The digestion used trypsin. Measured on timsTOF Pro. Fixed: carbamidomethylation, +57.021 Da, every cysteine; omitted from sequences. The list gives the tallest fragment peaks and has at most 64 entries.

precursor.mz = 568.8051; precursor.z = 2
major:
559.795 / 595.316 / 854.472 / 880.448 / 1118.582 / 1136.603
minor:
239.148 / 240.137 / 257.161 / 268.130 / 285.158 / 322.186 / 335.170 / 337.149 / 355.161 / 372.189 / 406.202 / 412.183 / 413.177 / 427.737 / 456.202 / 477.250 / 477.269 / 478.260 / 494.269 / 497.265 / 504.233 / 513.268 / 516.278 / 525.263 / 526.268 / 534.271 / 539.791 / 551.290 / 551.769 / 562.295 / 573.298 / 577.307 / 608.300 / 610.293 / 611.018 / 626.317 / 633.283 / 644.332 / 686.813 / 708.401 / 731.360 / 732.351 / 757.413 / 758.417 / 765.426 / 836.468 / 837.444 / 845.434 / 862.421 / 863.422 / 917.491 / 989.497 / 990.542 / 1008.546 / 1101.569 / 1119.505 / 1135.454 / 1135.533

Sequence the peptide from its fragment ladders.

The precursor has m/z 568.8051 and charge 2+, which gives a neutral mass of 1135.596 Da.

y ladder (C-terminus first), start = water + proton (19.018):
y2 322.186: +303.168 = a gap that could be F + R
y4 494.269: +172.083 = a gap that could be A + T
y5 595.316: +101.047 = T
y6 708.401: +113.085 = L/I
y7 765.426: +57.025 = G
y8 880.448: +115.022 = D
y9 1008.546: +128.098 = K
What is left from the last y ion to MH+: 128.06 = Q

From the N-terminus, the b series, with one proton (1.007) as its origin:
b2 257.161: +256.154 = a gap that could be K + Q
b3 372.189: +115.028 = D

That gives QKDGLT[172.083 Da][303.168 Da]; these steps do not settle the rest. L = Leu or Ile.

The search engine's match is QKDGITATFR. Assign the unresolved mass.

172.083 Da is AT, whose residues add up to 172.085.
303.168 Da is FR, whose residues add up to 303.170.
Total: 1135.599 Da calculated, 1135.596 Da from the precursor.

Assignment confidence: 99%
Fragment assignments: 239.148 [b2-H2O]; 240.137 [b2-NH3]; 257.161 [b2]; 322.186 [y2]; 355.161 [b3-NH3]; 372.189 [b3]; 406.202 [y3-NH3]; 412.183 [b4-NH3]; 477.250 [y4-NH3]; 494.269 [y4]; 525.263 [b5-NH3]; 559.795 [precursor-H2O++]; 577.307 [y5-H2O]; 595.316 [y5]; 626.317 [b6-NH3]; 708.401 [y6]; 765.426 [y7]; 863.422 [y8-NH3]; 880.448 [y8]; 990.542 [y9-H2O]; 1008.546 [y9]; 1136.603 [precursor]